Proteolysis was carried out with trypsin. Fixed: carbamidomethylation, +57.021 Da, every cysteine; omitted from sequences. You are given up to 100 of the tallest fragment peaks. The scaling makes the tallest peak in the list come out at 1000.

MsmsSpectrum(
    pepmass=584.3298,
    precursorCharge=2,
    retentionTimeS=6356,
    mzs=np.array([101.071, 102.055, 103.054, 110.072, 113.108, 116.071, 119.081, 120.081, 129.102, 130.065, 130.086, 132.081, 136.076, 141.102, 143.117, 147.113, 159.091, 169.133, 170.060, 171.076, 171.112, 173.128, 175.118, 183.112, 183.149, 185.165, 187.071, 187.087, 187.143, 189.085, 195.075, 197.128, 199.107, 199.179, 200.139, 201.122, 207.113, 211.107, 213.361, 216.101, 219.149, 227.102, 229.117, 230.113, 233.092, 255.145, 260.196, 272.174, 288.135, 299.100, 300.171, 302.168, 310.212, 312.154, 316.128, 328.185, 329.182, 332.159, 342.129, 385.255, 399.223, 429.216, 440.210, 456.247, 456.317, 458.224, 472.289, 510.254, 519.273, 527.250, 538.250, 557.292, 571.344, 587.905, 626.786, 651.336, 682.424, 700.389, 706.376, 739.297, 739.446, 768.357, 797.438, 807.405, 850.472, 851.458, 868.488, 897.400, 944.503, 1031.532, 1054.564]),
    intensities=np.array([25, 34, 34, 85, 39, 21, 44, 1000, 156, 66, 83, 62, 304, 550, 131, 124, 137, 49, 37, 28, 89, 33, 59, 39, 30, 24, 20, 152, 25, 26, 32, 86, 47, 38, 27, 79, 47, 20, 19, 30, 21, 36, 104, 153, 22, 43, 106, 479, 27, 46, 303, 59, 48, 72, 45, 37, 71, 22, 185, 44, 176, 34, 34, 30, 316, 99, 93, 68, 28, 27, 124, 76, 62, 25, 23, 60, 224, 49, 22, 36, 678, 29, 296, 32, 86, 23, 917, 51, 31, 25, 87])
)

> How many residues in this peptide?
Its length is 10 residues.

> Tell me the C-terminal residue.
R (arginine).

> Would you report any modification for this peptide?
No, there is none to report.

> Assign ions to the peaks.
175.118  y1 +R
272.174  y2 +P
385.255  y3 +I
472.289  y4 +S
682.424  y6 +PI
739.446  y7 +G
868.488  y8 +E
1054.564  y9 +W
300.171  b2 +LW
429.216  b3 +E
255.145  y2-NH3
850.472  y8-H2O
851.458  y8-NH3
519.273  y9-NH3++
102.055  imm. E
159.091  imm. W

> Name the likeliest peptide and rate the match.
LWEGPISIPR
Confidence in the match: 0.99
Also possible: n/a

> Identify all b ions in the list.
b2 and b3.